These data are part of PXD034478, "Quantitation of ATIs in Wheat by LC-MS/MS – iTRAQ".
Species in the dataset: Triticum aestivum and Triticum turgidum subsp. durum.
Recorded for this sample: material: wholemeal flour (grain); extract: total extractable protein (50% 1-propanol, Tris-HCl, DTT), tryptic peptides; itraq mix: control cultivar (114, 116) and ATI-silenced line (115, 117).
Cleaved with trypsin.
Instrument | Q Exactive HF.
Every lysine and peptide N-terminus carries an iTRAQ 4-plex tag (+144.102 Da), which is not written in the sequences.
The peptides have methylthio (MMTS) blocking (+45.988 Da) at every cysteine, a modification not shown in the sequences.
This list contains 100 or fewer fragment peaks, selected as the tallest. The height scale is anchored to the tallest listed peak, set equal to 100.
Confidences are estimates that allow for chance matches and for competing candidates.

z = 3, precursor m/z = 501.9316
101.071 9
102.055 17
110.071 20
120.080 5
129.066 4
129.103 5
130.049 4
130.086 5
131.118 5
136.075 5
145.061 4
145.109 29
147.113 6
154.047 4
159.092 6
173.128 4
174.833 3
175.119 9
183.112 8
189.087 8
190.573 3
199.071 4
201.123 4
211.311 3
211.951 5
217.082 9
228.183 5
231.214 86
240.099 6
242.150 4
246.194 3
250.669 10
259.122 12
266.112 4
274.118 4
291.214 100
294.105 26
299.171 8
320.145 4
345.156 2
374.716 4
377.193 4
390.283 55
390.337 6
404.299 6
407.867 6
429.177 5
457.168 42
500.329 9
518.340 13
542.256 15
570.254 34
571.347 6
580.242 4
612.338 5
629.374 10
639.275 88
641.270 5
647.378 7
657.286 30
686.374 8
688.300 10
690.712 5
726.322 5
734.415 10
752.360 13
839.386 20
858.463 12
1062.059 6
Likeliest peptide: CYISLSEQVK
Confidence: very high
Other candidates: -
PTMs: only the fixed ones
Molecular formula: C60[13C]6H110N14[15N]2O19S2
Precursor error: +0.9 ppm
Backbone bonds with an ion: 9 of 9
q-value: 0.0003
Measured neutral mass: 1502.773 Da
Annotated peaks: 291.214 y1; 639.275 b4-H2O; 390.283 y2; 457.168 b2; 570.254 b3; 657.286 b4; 145.109 whole tag; 294.105 b1; 839.386 b6-H2O; 102.055 imm(E); 542.256 a3; 752.360 b5-H2O; 518.340 y3; 734.415 y5; 629.374 y4-H2O; 101.071 imm(Q); 217.082 internal SE; 500.329 y3-H2O; 183.112 internal IS-H2O; 189.087 internal SE-CO; 647.378 y4; 429.177 a2; 136.075 imm(Y); 266.112 a1; 199.071 internal SE-H2O; 173.128 internal IS-CO; 201.123 internal IS